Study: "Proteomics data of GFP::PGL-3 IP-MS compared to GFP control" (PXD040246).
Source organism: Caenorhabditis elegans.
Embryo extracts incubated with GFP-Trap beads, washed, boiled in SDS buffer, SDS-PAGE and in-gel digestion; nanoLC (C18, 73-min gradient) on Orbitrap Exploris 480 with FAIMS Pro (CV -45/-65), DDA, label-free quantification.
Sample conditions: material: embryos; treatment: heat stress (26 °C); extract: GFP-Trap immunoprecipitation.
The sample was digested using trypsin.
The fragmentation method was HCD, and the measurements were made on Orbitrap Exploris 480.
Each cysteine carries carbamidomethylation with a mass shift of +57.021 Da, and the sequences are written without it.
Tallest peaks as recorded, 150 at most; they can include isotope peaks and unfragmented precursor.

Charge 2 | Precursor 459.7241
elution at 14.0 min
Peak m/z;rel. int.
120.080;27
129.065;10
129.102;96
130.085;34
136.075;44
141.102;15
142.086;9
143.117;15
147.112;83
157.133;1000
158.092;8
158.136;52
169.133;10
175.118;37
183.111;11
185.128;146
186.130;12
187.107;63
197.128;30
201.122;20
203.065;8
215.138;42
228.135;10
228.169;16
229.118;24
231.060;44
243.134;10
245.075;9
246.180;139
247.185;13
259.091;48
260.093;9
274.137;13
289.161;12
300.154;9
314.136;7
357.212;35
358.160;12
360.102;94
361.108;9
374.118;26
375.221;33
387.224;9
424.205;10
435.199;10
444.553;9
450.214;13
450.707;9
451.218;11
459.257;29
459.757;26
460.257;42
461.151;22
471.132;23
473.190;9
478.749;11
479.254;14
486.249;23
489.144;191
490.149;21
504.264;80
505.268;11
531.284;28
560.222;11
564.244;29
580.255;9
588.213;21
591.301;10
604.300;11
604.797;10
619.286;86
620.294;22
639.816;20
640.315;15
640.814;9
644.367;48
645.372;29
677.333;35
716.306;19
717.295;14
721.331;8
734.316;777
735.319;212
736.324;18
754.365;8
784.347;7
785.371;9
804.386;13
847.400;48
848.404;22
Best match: AIDDEEVK
Match confidence: 0.99
PTMs: none
Chemical formula: C38H63N9O17
Explained intensity: 79%
Organism: Caenorhabditis elegans
Neutral mass: 917.434 Da
Residues whose order the peaks leave open: none
Ion assignments:
  129.102 y1-H2O+
  130.085 y1-NH3+
  147.112 y1+
  157.133 a2+
  158.136 a2+ 13C
  185.128 b2+
  186.130 b2+ 13C
  201.122 internal ID-CO
  203.065 internal DD-CO
  228.169 y2-H2O+
  229.118 internal ID
  231.060 internal DD
  245.075 internal DE
  246.180 y2+
  247.185 y2+ 13C
  259.091 internal EE
  260.093 internal EE 13C
  300.154 b3+
  357.212 y3-H2O+
  358.160 internal EEV
  360.102 internal DDE
  361.108 internal DDE 13C
  374.118 internal DEE
  375.221 y3+
  424.205 y7++
  486.249 y4-H2O+
  489.144 internal DDEE
  490.149 internal DDEE 13C
  504.264 y4+
  505.268 y4+ 13C
  619.286 y5+
  620.294 y5+ 13C
  716.306 y6-H2O+
  717.295 y6-NH3+
  734.316 y6+
  735.319 y6+ 13C
  736.324 y6+ 13C2
  847.400 y7+
  848.404 y7+ 13C